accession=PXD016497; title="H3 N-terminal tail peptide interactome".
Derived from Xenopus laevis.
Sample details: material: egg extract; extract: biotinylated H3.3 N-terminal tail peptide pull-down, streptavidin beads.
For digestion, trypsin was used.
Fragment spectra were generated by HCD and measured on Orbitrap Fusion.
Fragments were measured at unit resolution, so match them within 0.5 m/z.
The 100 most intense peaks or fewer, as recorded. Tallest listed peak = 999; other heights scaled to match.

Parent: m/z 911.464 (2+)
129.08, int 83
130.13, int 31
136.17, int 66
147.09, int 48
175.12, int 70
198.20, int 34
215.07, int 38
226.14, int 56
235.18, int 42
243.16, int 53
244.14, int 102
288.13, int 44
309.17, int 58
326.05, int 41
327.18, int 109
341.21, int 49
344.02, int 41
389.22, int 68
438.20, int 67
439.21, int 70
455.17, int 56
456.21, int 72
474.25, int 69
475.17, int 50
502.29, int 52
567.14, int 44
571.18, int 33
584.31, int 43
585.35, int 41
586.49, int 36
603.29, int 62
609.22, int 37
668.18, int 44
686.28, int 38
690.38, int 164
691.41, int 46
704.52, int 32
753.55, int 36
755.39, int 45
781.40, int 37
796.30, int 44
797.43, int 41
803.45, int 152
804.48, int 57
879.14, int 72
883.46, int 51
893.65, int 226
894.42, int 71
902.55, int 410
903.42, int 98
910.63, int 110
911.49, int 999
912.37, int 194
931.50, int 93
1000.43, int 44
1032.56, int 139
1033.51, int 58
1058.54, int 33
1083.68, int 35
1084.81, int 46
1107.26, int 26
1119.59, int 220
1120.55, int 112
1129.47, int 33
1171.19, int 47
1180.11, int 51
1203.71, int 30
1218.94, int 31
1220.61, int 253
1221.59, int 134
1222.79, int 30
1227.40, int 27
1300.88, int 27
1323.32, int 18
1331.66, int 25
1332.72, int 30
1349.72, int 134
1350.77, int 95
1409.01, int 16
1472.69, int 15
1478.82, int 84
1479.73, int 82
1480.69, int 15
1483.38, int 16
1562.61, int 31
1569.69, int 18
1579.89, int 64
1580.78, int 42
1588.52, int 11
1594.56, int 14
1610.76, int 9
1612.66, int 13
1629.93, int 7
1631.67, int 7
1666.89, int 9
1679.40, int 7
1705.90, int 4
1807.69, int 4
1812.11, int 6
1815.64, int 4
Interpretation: QNTEETSTQISTLTLR
Match confidence: high
Lower-ranked matches: none found
Modified residues: none
Calculated monoisotopic mass: 1820.9116 Da
Explained intensity: 48%
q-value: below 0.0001
Measured neutral mass: 1820.913 Da
Stretches of unproven order: Q1-N2
Fragment annotation: 175.12 = y1, 288.13 = y2, 389.22 = y3, 502.29 = y4, 603.29 = y5, 690.38 = y6, 803.45 = y7, 931.50 = y8, 1032.56 = y9, 1119.59 = y10, 1220.61 = y11, 1349.72 = y12, 1478.82 = y13, 1579.89 = y14, 243.16 = b2, 344.02 = b3, 1203.71 = y11-NH3, 1331.66 = y12-H2O, 1332.72 = y12-NH3, 1562.61 = y14-NH3, 781.40 = y14-H2O 2+, 226.14 = b2-NH3, 326.05 = b3-H2O, 327.18 = b3-NH3, 455.17 = b4-H2O, 456.21 = b4-NH3, 584.31 = b5-H2O, 686.28 = b6-NH3, 215.07 = a2, 902.55 = p-H2O 2+, 691.41 = y6 isotope, 804.48 = y7 isotope, 1033.51 = y9 isotope, 1120.55 = y10 isotope, 1221.59 = y11 isotope, 1350.77 = y12 isotope, 1479.73 = y13 isotope, 1580.78 = y14 isotope